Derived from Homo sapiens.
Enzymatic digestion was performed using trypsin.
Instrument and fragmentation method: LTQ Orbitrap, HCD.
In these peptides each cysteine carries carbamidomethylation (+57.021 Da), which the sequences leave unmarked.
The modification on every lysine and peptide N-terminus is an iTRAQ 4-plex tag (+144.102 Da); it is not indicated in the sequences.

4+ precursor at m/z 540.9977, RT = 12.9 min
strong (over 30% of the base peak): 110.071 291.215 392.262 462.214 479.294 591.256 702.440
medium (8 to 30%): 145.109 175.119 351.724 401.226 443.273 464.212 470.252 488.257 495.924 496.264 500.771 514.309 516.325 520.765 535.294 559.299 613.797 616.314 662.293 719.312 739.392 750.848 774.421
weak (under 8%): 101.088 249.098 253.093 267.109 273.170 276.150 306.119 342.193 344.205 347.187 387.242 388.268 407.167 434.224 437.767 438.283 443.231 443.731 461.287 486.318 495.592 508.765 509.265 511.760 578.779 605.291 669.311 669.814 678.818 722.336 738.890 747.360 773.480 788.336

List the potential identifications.
MADEAGSEADHEGTHSTK (very strong)

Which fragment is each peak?
291.215 = y1; 392.262 = y2; 479.294 = y3; 774.421 = y6; 520.765 = y8++; 613.797 = y10++; 276.150 = b1; 347.187 = b2; 462.214 = b3; 591.256 = b4; 662.293 = b5; 719.312 = b6; 461.287 = y3-H2O; 443.231 = y7-H2O++; 511.760 = y8-H2O++; 669.311 = y11-H2O++; 788.336 = b7-H2O; 249.098 = HE-H2O internal; 253.093 = DH internal; 267.109 = HE internal; 110.071 = imm. H; 145.109 = whole tag; 443.731 = y7-H2O++ 13C; 669.814 = y11-H2O++ 13C

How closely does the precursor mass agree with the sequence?
We calculate m/z 540.9981, so the error is -0.7 ppm.

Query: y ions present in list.
y1, y2, y3, y6, y8 and y10.